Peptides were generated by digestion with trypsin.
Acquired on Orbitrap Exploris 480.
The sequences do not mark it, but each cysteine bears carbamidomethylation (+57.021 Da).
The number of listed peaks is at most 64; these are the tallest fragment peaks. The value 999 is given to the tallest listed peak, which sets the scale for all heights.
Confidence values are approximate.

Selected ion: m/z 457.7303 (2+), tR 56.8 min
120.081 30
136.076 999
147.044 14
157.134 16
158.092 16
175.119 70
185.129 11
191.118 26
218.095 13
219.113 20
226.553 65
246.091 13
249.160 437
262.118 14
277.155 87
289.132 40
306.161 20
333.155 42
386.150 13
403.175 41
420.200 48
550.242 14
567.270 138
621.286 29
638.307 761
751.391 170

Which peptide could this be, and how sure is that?
YLAFNMR
Estimated probability: 99%
Close rivals: none in contention

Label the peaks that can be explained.
imm. Y = 136.08, y5 = 638.31, a2 = 249.16, y6 = 751.39, y4 = 567.27, b2 = 277.16, y1 = 175.12, y3 = 420.20, internal-AFN = 333.16, y3-NH3 = 403.18, y2-NH3 = 289.13, imm. F = 120.08, y5-NH3 = 621.29, internal-AF-CO = 191.12, y2 = 306.16, internal-AF = 219.11, y1-NH3 = 158.09, internal-LA-CO = 157.13, y4-NH3 = 550.24, internal-FN = 262.12, internal-NM-CO = 218.10, internal-NM = 246.09, internal-LA = 185.13